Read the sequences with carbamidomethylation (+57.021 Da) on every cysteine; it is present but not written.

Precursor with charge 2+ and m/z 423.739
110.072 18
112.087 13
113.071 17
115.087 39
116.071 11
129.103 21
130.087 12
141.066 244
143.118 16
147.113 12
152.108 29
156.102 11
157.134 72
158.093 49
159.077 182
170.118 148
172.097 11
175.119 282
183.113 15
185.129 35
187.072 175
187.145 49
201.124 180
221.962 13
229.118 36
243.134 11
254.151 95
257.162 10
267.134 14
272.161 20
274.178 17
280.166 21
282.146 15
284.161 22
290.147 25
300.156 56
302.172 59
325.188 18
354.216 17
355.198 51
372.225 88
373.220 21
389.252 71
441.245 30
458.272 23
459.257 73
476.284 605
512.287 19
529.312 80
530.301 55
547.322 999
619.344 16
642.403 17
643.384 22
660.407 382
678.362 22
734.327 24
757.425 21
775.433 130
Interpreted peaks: 175.119 = y1, 389.252 = y2, 476.284 = y3, 547.322 = y4, 660.407 = y5, 775.433 = y6, 187.072 = b2, 300.156 = b3, 158.093 = y1-NH3, 372.225 = y2-NH3, 458.272 = y3-H2O, 459.257 = y3-NH3, 529.312 = y4-H2O, 643.384 = y5-NH3, 757.425 = y6-H2O, 282.146 = b3-H2O, 159.077 = a2, 272.161 = a3, 157.134 = internal LA-CO, 185.129 = internal LA, 201.124 = internal DL-CO, 229.118 = internal DL, 274.178 = internal SK[hydroxyisobutyryl]-CO, 284.161 = internal SK[hydroxyisobutyryl]-H2O, 302.172 = internal SK[hydroxyisobutyryl], 112.087 = imm. R-NH3
Proposed peptide: ADLASK[hydroxyisobutyryl]R - 0.90
Modifications: hydroxyisobutyrylation on K6
Formula: C35H63N11O13
Calculated mass: 845.4607 Da
Share of listed intensity explained: 77%
Cleavages seen: 6 of 6
Organism: Mus musculus

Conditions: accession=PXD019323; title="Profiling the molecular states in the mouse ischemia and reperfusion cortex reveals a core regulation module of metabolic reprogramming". Sample organism: Mus musculus. Enzyme: trypsin. Setup: Q Exactive Plus, HCD.